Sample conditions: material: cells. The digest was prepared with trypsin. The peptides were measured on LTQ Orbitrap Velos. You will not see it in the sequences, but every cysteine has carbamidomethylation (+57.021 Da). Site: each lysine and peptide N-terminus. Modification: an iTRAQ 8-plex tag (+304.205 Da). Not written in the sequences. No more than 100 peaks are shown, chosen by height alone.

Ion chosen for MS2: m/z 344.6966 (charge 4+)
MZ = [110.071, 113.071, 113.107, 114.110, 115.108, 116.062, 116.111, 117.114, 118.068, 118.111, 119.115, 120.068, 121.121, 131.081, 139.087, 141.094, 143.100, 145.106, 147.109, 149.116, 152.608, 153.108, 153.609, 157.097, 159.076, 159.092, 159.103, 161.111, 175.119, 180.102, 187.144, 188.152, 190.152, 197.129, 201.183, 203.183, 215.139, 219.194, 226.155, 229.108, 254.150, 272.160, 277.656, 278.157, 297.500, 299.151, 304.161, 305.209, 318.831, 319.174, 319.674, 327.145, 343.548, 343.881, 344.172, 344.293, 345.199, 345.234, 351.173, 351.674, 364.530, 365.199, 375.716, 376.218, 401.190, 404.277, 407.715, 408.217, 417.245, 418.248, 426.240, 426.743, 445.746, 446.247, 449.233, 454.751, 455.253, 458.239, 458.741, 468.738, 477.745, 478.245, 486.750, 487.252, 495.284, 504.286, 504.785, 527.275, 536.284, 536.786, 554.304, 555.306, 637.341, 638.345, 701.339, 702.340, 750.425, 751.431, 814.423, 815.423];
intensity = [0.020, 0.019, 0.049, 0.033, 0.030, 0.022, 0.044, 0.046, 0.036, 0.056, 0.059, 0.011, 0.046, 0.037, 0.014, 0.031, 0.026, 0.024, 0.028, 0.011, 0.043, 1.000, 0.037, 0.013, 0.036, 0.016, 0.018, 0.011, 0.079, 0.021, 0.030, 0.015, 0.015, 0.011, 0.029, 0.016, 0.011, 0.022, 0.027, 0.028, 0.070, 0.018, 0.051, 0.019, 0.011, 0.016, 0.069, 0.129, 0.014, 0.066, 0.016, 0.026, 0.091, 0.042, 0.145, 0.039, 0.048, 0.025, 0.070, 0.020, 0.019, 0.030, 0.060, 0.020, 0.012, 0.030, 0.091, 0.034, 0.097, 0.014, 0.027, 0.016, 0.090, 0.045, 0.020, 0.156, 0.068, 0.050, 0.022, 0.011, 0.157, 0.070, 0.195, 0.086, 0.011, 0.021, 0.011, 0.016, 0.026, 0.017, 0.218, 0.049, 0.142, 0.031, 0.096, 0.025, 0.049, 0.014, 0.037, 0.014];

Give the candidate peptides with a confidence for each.
1) VGTLM(ox)HIER [secure, 99%]

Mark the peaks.
immonium H = 110.071, tag reporter = 113.107, tag reporter = 114.110, tag reporter = 115.108, tag reporter = 116.111, tag reporter = 117.114, tag reporter = 118.111, tag reporter = 119.115, tag reporter = 121.121, y1+ = 175.119, int GTL-H2O = 254.150, int GTL = 272.160, y4++ = 277.656, y4++ iso1 = 278.157, y2+ = 304.161, y5-CH4SO++ = 319.174, y5-CH4SO++ iso1 = 319.674, y5++ = 351.173, y5++ iso1 = 351.674, y6-CH4SO++ = 375.716, y6-CH4SO++ iso1 = 376.218, b1+ = 404.277, y6++ = 407.715, y6++ iso1 = 408.217, y3+ = 417.245, y3+ iso1 = 418.248, y7-CH4SO++ = 426.240, y7-CH4SO++ iso1 = 426.743, y7-H2O++ = 449.233, y8-CH4SO++ = 454.751, y8-CH4SO++ iso1 = 455.253, y7++ = 458.239, y7++ iso1 = 458.741, y8-H2O++ = 477.745, y8-H2O++ iso1 = 478.245, y8++ = 486.750, y8++ iso1 = 487.252, y4+ = 554.304, y4+ iso1 = 555.306, y5-CH4SO+ = 637.341, y5-CH4SO+ iso1 = 638.345, y5+ = 701.339, y5+ iso1 = 702.340, y6-CH4SO+ = 750.425, y6-CH4SO+ iso1 = 751.431, y6+ = 814.423, y6+ iso1 = 815.423

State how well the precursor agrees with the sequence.
From the calculated m/z, 344.6972, an error of -1.7 ppm follows.